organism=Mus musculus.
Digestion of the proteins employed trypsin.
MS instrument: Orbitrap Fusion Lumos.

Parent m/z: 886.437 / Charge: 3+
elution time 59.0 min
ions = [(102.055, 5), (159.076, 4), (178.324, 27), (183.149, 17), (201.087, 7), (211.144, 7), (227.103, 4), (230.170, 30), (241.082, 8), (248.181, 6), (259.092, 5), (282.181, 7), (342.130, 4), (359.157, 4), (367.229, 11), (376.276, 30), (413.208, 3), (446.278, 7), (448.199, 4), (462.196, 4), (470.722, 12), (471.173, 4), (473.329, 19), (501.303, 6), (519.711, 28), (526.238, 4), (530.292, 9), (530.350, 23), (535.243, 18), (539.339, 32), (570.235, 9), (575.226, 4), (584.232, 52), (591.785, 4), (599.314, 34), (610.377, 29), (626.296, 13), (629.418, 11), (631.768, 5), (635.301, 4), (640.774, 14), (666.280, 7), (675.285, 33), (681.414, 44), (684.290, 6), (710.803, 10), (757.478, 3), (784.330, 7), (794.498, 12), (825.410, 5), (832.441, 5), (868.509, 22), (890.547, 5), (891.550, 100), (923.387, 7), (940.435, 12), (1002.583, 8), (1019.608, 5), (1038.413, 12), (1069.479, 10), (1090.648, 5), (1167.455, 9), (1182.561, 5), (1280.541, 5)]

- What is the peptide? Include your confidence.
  {"(tmt)-HYS(ph)PEDELSAEAQPIAAYK(tmt)": "99%"}

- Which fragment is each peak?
  - 102.055: immonium E
- 159.076: SA internal
- 183.149: PI-28 internal
- 201.087: AE internal
- 211.144: PI internal
- 227.103: PE internal
- 230.170: cleaved tag
- 282.181: PIA internal
- 342.130: PED internal
- 359.157: SAEA internal
- 367.229: b1
- 376.276: y1
- 413.208: b5-98(2+)
- 446.278: y6(2+)
- 462.196: b5(2+)
- 470.722: b6-98(2+)
- 471.173: PEDE internal
- 519.711: b6(2+)
- 530.292: b2
- 535.243: b7-98(2+)
- 539.339: y2
- 575.226: b7-18(2+)
- 584.232: b7(2+)
- 591.785: b8-98(2+)
- 599.314: b3-98
- 610.377: y3
- 631.768: b8-18(2+)
- 635.301: b9-98(2+)
- 640.774: b8(2+)
- 675.285: b9-18(2+)
- 681.414: y4
- 684.290: b9(2+)
- 710.803: b10-18(2+)
- 784.330: b11(2+)
- 794.498: y5
- 825.410: b5-98
- 891.550: y6
- 923.387: b5
- 940.435: b6-98
- 1002.583: y7-17
- 1019.608: y7
- 1038.413: b6
- 1069.479: b7-98
- 1090.648: y8
- 1167.455: b7
- 1182.561: b8-98
- 1280.541: b8

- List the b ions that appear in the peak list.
  b1, b2, b5, b6, b7, b8, b9 and b11.

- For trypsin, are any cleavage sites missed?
  Missed sites: 0.

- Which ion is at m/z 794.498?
  That peak, m/z 794.498, is y5: the last 5 residues (IAAYK), charge 1+.

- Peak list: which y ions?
  y1, y2, y3, y4, y5, y6, y7 and y8.